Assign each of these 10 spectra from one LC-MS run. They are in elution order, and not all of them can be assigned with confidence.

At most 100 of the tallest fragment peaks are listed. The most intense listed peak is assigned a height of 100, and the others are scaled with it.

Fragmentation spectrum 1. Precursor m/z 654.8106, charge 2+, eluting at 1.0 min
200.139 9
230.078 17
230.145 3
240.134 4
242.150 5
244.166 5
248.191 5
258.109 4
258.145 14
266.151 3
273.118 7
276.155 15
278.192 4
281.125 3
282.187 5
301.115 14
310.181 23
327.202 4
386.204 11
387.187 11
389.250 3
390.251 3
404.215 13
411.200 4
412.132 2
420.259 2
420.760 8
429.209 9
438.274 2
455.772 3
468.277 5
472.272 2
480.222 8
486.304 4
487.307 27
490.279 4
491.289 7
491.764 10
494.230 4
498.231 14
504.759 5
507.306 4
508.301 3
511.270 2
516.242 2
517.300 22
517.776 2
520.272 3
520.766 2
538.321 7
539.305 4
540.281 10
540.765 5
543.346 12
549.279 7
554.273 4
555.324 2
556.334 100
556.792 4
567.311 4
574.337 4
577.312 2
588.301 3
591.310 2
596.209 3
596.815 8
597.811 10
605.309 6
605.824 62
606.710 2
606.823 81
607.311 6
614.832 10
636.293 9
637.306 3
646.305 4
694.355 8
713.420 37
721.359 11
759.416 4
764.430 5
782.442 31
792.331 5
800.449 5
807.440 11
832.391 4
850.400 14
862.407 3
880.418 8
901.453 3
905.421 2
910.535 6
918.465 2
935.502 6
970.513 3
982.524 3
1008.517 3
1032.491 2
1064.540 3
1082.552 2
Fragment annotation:
200.139	int AK
230.078	b3
242.150	int LQ
258.109	int QE
258.145	y2-H2O
273.118	a4
276.155	y2
301.115	b4
386.204	y3-H2O
387.187	y3-NH3
404.215	y3
411.200	b5-H2O
429.209	b5
438.274	int PVLQ
455.772	y8-H3PO4^2+
491.289	y9-H3PO4^2+
498.231	b6-H3PO4
504.759	y8^2+
517.300	y4
540.281	y9^2+
567.311	int PVLQE
577.312	y11-H3PO4^2+
596.209	b6
605.824	p-H3PO4^2+
646.305	p-NH3^2+
694.355	b8-H3PO4
713.420	y6
782.442	y7-H3PO4
792.331	b8
807.440	b9-H3PO4
862.407	y7-H2O
880.418	y7
905.421	b9
910.535	y8-H3PO4
935.502	b10-H3PO4
1008.517	y8
1064.540	b11-H3PO4
Peptide call: GGDAKS[Phospho]PVLQEK (fairly high, 90%)
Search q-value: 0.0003

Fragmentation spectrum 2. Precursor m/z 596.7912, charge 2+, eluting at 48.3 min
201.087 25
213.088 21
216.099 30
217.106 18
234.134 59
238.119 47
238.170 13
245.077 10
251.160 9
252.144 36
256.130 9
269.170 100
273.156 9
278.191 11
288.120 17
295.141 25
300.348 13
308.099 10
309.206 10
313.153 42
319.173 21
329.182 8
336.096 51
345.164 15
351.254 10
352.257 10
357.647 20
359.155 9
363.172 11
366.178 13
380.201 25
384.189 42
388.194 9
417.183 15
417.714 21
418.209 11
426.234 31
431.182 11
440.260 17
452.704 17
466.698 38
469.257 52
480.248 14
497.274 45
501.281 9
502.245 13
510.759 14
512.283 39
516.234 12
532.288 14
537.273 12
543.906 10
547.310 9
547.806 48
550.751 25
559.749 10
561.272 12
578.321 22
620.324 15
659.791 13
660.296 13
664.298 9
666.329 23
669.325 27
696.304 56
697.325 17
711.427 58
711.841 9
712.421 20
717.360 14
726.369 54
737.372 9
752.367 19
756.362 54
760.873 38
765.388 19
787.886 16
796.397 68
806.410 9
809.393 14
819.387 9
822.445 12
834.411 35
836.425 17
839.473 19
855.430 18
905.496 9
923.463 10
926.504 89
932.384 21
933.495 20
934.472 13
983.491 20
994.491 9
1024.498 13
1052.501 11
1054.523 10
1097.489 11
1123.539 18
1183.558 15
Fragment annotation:
238.119	b3-H2O
256.130	b3
295.141	int PSQ-H2O
313.153	int PSQ
319.173	y3
329.182	int SQL
366.178	b4-H2O
384.189	b4
388.194	y4-H3PO4
426.234	int PSQL
480.248	b5-NH3
497.274	b5
501.281	y5-H3PO4
512.283	y10-H3PO4^2+
547.806	p-H3PO4^2+
561.272	y10^2+
696.304	y6
809.393	y7
839.473	y8-H3PO4
926.504	y9-H3PO4
Peptide call: APSQLPLS[Phospho]GSR (fairly high, 95%)
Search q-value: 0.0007

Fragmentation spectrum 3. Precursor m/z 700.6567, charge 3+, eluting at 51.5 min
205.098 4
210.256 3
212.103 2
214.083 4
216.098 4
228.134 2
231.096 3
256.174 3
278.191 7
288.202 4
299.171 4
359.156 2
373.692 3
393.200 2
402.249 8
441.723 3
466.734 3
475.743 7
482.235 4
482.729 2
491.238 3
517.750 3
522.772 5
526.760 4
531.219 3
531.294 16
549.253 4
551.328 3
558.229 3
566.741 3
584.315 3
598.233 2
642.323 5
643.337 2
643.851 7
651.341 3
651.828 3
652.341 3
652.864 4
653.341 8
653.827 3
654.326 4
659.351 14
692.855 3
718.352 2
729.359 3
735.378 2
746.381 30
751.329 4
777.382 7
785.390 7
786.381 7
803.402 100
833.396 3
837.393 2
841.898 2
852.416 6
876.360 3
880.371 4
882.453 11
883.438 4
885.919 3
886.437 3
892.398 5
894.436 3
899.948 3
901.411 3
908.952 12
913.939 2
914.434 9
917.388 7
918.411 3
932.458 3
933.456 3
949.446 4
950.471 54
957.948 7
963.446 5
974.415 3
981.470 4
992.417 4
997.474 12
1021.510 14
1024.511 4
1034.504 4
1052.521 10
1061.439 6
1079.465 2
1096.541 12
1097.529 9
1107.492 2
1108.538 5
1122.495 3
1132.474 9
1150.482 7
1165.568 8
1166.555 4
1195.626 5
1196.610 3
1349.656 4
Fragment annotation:
205.098	int FG
216.098	int SQ
228.134	int NL
288.202	y2
299.171	b3
373.692	y6^2+
393.200	y7-H2O^2+
402.249	y3
466.734	y8-H2O^2+
475.743	y8^2+
491.238	b10-H3PO4^2+
526.760	b11-H3PO4^2+
531.219	b10-H2O^2+
531.294	y4
566.741	b11-H2O^2+
584.315	b5
642.323	y5-NH3
653.341	b6-H3PO4
659.351	y5
729.359	y6-NH3
746.381	y6
785.390	y7-H2O
786.381	y7-NH3
803.402	y7
852.416	y16-H3PO4^2+
892.398	y16-H2O^2+
894.436	b9-H3PO4
901.411	y16^2+
908.952	y17-H3PO4^2+
914.434	b18-H3PO4^2+
917.388	b8-H2O
932.458	y8-H2O
933.456	y8-NH3
950.471	y8
957.948	y17^2+
974.415	b9-H2O
981.470	b10-H3PO4
992.417	b9
1021.510	y9
1052.521	b11-H3PO4
1061.439	b10-H2O
1079.465	b10
1108.538	y10
1122.495	a11
1132.474	b11-H2O
1150.482	b11
1165.568	y11
1349.656	y13
Peptide call: GQLERS[Phospho]PSGSAFGSQENLR (high, 98%)
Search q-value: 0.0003

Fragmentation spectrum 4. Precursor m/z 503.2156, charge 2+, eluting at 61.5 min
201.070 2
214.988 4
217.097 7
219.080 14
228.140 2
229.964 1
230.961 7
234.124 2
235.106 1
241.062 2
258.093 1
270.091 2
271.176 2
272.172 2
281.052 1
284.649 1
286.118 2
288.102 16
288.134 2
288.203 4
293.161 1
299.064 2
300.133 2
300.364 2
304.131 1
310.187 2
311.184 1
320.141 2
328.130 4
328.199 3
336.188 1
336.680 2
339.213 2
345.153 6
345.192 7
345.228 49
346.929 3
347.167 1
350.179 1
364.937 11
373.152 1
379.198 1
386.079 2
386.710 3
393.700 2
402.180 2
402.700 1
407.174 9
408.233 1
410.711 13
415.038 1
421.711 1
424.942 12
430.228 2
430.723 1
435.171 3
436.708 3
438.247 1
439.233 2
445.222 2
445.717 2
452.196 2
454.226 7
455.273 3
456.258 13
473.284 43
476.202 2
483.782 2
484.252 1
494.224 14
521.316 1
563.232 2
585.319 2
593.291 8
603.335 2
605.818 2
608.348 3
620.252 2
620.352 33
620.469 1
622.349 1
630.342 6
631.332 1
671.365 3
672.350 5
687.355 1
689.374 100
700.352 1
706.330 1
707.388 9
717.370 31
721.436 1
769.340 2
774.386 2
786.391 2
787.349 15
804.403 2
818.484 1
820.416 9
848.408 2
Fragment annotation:
201.070	b2-H2O
219.080	b2
271.176	y2-NH3
288.102	b3-H3PO4
288.203	y2
328.199	y3-NH3
345.192	y6-H3PO4^2+
345.228	y3
386.079	b3
410.711	y7-H3PO4^2+
435.171	b4-H3PO4
454.226	p-H3PO4^2+
455.273	y4-H2O
456.258	y4-NH3
473.284	y4
563.232	b5-H3PO4
620.252	b6-H3PO4
620.352	y5
689.374	y6-H3PO4
769.340	y6-H2O
787.349	y6
820.416	y7-H3PO4
Peptide call: SMS[Phospho]FQGIR (high, 99%)
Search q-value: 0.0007

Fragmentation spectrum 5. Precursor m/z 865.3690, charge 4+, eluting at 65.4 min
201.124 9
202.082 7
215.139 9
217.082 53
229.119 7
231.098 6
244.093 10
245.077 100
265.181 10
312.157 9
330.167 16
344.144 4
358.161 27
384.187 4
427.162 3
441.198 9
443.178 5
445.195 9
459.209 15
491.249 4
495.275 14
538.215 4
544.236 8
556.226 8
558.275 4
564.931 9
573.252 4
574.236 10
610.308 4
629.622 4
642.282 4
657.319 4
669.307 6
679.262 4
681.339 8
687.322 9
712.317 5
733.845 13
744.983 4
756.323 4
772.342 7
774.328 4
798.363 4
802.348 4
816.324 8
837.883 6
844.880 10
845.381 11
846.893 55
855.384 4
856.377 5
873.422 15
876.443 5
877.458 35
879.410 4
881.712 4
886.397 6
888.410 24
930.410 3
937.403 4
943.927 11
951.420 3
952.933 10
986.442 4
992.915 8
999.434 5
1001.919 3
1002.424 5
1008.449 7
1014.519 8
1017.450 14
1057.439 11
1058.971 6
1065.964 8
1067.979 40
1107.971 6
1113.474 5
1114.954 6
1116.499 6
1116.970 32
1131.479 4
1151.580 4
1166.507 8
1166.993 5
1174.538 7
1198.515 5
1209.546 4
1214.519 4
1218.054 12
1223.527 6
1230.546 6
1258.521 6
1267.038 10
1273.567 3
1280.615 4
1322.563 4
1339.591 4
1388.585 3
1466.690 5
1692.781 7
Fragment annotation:
217.082	a2
245.077	b2
330.167	a3
344.144	int DLD
358.161	b3
441.198	b4-H2O
445.195	int TDLD
459.209	b4
491.249	y4
556.226	b5-H2O
574.236	b5
669.307	b6-H2O
687.322	b6
802.348	b7
844.880	y15^2+
845.381	y15^2+ M+1
886.397	y16-H3PO4^2+
930.410	b8
999.434	b9-H2O
1065.964	y19-H3PO4^2+
1113.474	b10-H2O
1114.954	y19^2+
1131.479	b10
1230.546	b11
Peptide call: DELTDLDQSNVTEET[Phospho]PEGEEHHPVADTENK (fairly high, 90%)

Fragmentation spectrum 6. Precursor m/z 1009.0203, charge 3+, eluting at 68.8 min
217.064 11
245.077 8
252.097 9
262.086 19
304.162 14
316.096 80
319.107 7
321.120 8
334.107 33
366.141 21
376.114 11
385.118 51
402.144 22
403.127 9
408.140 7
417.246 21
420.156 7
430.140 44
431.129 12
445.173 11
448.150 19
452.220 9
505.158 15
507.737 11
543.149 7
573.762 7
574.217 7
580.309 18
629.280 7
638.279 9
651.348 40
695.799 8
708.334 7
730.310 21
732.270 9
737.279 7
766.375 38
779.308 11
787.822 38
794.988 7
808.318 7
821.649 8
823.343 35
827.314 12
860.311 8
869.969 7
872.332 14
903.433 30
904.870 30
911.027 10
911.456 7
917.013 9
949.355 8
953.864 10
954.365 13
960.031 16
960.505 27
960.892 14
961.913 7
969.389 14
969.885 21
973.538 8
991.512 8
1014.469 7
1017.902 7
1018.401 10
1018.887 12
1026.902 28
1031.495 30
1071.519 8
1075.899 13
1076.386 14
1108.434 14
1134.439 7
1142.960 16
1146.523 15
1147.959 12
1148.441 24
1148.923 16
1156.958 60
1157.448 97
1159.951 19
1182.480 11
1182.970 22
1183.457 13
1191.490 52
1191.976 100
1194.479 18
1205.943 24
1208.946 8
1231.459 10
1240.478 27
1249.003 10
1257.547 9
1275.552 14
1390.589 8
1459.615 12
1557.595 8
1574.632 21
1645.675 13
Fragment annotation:
245.077	int DE
262.086	int M[Oxidation]N
304.162	y2
316.096	b3-H2O
319.107	int GM[Oxidation]N
334.107	b3
408.140	int YDE
417.246	y3
420.156	a4
430.140	b4-H2O
431.129	b4-NH3
448.150	b4
452.220	y7^2+
507.737	y8-NH3^2+
543.149	int PS[Phospho]YD
573.762	y9^2+
580.309	y4
629.280	y10-H2O^2+
638.279	y10^2+
651.348	y5
695.799	y11^2+
730.310	y12-H3PO4^2+
766.375	y6
787.822	y13-H3PO4^2+
823.343	y14-H3PO4^2+
872.332	y14^2+
903.433	y7
904.870	y15-H3PO4^2+
953.864	y15^2+
954.365	y15^2+ M+1
969.389	y16-H3PO4^2+
969.885	y16-H3PO4^2+ M+1
1014.469	y8-NH3
1026.902	y17-H3PO4^2+
1031.495	y8
1075.899	y17^2+
1108.434	y18-H3PO4^2+
1146.523	y9
1148.923	y18-NH3^2+
1240.478	y20-H3PO4^2+
1257.547	y10-H2O
1275.552	y10
1390.589	y11
1459.615	y12-H3PO4
1557.595	y12
1574.632	y13-H3PO4
1645.675	y14-H3PO4
Peptide call: EGM[Oxidation]NPS[Phospho]YDEYADS[Phospho]DEDQHDAYLER (fairly high, 95%)
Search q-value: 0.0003

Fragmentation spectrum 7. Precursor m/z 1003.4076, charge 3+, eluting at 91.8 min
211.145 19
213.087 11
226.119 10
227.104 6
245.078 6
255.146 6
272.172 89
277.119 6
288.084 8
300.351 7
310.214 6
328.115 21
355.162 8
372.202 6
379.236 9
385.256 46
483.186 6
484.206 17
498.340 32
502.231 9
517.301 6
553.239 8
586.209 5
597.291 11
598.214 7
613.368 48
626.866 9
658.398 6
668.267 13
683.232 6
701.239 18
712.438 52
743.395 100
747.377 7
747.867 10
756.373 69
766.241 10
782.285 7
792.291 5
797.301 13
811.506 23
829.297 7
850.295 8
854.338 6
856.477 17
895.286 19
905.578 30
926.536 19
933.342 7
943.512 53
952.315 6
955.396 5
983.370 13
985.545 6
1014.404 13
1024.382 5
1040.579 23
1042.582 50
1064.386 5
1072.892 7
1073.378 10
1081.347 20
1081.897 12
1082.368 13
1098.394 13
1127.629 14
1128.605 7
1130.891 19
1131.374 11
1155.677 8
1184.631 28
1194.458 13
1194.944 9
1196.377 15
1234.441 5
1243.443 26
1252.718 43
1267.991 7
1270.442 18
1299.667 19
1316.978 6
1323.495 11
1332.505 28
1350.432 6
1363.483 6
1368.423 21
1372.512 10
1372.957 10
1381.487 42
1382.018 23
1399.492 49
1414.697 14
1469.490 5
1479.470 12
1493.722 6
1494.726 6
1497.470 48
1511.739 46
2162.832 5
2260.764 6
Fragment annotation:
211.145	int LP
213.087	int PD
227.104	int EP
245.078	int DE
255.146	y2-NH3
272.172	y2
277.119	b6-H3PO4^2+
288.084	int DGD
328.115	int PDD
385.256	y3
498.340	y4
553.239	b6-H3PO4
586.209	int PDDGSN
613.368	y5
668.267	b7-H3PO4
712.438	y6
747.377	y14-H2O^2+
747.867	y14-NH3^2+
756.373	y14^2+
766.241	b7
797.301	b8-H3PO4
811.506	y7
854.338	b9-H3PO4
895.286	b8
926.536	y8
952.315	b9
983.370	b10-H3PO4
1040.579	y9
1081.347	b10
1098.394	b11-H3PO4
1184.631	y11
1196.377	b11
1270.442	b13-H3PO4
1299.667	y12
1350.432	b13-H2O
1368.423	b13
1399.492	b14-H3PO4
1414.697	y13
1479.470	b14-H2O
1493.722	y14-H2O
1494.726	y14-NH3
1497.470	b14
1511.739	y14
Peptide call: HS[Phospho]TSGTDEGEDGDEPDDGSNDVVDLLPR (low, 45%); else HSTS[Phospho]GTDEGEDGDEPDDGSNDVVDLLPR (very low, 35%); else HST[Phospho]SGTDEGEDGDEPDDGSNDVVDLLPR (very low, 15%); else HSTSGT[Phospho]DEGEDGDEPDDGSNDVVDLLPR (very low, 5%)

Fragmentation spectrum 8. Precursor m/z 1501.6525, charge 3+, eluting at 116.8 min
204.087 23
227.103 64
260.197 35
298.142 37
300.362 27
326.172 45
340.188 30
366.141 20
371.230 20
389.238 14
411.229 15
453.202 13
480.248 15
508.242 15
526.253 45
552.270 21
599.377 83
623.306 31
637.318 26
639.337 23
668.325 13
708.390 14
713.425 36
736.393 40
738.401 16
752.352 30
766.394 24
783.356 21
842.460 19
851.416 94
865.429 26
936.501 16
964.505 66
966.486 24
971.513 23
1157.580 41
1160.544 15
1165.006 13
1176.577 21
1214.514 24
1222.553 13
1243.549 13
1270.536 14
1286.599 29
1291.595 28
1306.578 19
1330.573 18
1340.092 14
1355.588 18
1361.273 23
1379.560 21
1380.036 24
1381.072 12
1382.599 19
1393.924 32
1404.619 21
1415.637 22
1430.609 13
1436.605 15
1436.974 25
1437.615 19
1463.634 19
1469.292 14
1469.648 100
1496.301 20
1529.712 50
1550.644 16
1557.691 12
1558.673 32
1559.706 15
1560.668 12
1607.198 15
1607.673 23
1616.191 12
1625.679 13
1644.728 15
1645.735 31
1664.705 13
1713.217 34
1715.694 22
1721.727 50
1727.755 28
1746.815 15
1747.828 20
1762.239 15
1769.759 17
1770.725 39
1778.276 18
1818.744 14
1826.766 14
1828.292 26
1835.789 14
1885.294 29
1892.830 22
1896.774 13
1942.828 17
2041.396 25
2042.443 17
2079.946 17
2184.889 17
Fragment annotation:
260.197	y2
298.142	int PEA
326.172	b3
340.188	int PLE
371.230	y3-H2O
389.238	y3
453.202	int PEPE
526.253	int PEALD
552.270	b5
599.377	y5
623.306	b6
637.318	int PEPEAL
639.337	int PEALDL
668.325	int PDDLNL
708.390	a7
713.425	y6
736.393	b7
842.460	y7
851.416	b8
936.501	a9
964.505	b9
971.513	y8
1157.580	y10
1165.006	y21-NH3^2+
1176.577	b11
1286.599	y11
1291.595	b12
1330.573	b25-H3PO4^2+
1379.560	b25^2+
1415.637	y12
1529.712	y13
1557.691	y28-H3PO4^2+
1644.728	y14
1664.705	b30-H2O^2+
1721.727	y30^2+
1727.755	y15-H2O
1746.815	b16
1747.828	b16 M+1
1826.766	y32^2+
Peptide call: VPEPEALDLPDDLNLDS[Phospho]EDKNGGEDTDNEEGEEENPLEIK (medium, 70%); else VPEPEALDLPDDLNLDSEDKNGGEDT[Phospho]DNEEGEEENPLEIK (very low, 30%)

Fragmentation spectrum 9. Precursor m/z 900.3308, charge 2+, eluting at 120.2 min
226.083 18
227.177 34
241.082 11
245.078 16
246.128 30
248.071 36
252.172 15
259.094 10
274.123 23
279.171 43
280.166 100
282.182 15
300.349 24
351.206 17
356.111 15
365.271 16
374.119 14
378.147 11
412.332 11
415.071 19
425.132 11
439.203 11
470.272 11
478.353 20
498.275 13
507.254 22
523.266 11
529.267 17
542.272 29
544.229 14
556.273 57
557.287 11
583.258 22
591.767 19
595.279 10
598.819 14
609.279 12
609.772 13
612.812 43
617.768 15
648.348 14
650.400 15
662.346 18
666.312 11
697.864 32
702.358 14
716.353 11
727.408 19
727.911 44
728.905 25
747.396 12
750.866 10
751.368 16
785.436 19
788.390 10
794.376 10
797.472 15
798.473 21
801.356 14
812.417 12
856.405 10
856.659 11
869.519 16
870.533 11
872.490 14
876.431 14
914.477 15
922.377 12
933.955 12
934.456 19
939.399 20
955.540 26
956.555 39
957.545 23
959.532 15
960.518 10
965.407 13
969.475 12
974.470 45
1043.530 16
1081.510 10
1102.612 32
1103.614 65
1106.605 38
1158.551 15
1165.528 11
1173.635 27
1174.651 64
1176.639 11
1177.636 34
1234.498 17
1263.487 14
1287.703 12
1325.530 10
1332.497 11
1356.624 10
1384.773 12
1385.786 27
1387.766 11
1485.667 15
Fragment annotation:
227.177	b2
279.171	y2
439.203	y3
557.287	b5
801.356	b7
1263.487	b11-H3PO4
Peptide call: ILENSEDS[Phospho]S[Phospho]PEC[Carbamidomethyl]LF (fairly high, 85%)
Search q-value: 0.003

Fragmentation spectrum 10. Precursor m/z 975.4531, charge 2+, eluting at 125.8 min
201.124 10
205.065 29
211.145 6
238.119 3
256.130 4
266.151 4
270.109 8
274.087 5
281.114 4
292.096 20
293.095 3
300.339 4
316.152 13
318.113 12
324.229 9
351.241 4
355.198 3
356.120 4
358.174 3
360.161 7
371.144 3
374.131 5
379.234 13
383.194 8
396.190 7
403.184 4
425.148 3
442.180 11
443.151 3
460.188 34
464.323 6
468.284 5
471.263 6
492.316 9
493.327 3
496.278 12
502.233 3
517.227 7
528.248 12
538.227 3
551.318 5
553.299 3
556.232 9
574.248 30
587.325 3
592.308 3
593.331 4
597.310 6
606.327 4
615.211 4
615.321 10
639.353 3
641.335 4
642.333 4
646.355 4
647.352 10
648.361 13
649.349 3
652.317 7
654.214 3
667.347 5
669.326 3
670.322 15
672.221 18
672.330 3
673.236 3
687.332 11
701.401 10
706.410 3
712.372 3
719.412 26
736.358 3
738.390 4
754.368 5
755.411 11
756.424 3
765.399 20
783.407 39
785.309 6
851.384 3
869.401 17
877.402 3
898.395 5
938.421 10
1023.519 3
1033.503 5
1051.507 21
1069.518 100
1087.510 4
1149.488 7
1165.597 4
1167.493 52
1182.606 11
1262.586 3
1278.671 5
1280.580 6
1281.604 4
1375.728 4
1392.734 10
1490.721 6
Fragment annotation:
201.124	y2-H3PO4
205.065	b2
211.145	int PL
238.119	int SPA-H2O
256.130	int SPA
266.151	int PAP
270.109	int PGD
274.087	b3-H2O
292.096	b3
316.152	y3-H3PO4
324.229	int PLL
371.144	b4-H2O
379.234	int PAPL
383.194	int LPGD
396.190	b5-CH4SO
403.184	y4-H3PO4
442.180	b5-H2O
460.188	b5
492.316	int PAPLL
496.278	int PGDLL
517.227	y6-H3PO4
553.299	int PGDLLG
574.248	y7-H3PO4
593.331	int PLLPGD
606.327	b7-CH4SO
615.211	y6
642.333	a7
652.317	b7-H2O
654.214	y7-H2O
670.322	b7
672.221	y7
687.332	y8-H3PO4
719.412	b8-CH4SO
755.411	a8
765.399	b8-H2O
783.407	b8
785.309	y8
898.395	y9
1069.518	y12-H3PO4
1149.488	y12-H2O
1165.597	b12
1167.493	y12
1182.606	y13-H3PO4
1278.671	b13
1280.580	y13
1392.734	b15
1490.721	y15
Peptide call: M[Oxidation]GSPAPLLPGDLLGGGSDS[Phospho]I (medium, 65%); else M[Oxidation]GSPAPLLPGDLLGGGS[Phospho]DSI (very low, 35%)

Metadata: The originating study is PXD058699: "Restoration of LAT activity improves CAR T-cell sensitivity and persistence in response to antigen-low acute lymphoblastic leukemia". This one is from Homo sapiens. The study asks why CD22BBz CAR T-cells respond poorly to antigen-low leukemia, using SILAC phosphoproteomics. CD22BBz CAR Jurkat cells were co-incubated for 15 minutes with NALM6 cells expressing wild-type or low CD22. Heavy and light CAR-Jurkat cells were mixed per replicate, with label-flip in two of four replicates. Sample conditions: strain: Jurkat (CD22BBz CAR clone) co-incubated with NALM6; material: cells; time: 15 min co-incubation; extract: phosphopeptides (TiO2 and Fe-NTA enrichment); fraction: high pH fraction 6. Protein cleavage by trypsin. The peptide ions were fragmented by HCD; the mass spectrometer was Q Exactive HF-X.